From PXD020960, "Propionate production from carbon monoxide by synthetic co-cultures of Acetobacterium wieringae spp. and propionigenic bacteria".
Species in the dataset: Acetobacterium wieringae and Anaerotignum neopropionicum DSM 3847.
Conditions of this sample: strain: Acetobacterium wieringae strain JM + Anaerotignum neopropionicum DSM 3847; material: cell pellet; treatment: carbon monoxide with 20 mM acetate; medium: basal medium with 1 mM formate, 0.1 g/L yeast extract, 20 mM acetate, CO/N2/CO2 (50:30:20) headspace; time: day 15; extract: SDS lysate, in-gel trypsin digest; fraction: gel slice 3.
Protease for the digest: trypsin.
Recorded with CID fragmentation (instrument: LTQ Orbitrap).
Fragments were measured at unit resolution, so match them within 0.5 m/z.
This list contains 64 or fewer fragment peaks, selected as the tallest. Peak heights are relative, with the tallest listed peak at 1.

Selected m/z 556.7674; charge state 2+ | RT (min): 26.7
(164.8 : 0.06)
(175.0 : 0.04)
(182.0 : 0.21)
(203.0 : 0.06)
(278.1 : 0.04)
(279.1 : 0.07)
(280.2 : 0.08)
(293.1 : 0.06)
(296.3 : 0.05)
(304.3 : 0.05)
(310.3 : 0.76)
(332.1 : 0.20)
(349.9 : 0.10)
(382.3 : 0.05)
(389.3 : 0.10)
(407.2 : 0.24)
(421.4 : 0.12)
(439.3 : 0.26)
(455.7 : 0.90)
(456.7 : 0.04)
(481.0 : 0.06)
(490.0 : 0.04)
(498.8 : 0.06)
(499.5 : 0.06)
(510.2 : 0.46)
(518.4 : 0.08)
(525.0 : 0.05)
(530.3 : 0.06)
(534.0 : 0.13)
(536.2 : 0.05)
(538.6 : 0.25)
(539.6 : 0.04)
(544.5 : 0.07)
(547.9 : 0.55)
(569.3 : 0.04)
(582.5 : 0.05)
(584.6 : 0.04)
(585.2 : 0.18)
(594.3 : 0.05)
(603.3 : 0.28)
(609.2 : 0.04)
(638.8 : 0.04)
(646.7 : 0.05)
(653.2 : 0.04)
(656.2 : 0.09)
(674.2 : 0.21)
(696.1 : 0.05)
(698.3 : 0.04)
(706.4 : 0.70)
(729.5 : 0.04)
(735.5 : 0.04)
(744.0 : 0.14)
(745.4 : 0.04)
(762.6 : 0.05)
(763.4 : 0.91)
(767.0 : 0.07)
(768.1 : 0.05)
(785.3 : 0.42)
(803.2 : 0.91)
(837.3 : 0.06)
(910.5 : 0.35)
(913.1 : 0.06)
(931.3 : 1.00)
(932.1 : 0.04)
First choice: DSFGPVAEKY
Estimated confidence: 99%
PTMs: none
Elemental formula: C51H73N11O17
Calculated monoisotopic mass: 1111.5186 Da
Intensity explained: 79%
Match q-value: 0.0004
Cleavage: one end was not made by the enzyme
Order not shown by the fragments: D1-S2
Fragment matches:
ion	m/z
a(2)	175.0
y(1)	182.0
b(2)	203.0
y(2)-NH3	293.1
y(2)	310.3
b(3)-H2O	332.1
b(3)	349.9
b(4)-H2O	389.3
b(4)	407.2
y(3)	439.3
y(8)^2	455.7
y(4)	510.2
parent-H2O^2	547.9
b(6)-H2O	585.2
b(6)	603.3
y(5)	609.2
b(7)-H2O	656.2
b(7)	674.2
y(6)	706.4
y(7)-H2O	745.4
y(7)	763.4
b(8)-H2O	785.3
b(8)	803.2
y(8)	910.5
b(9)	931.3
b(9) iso1	932.1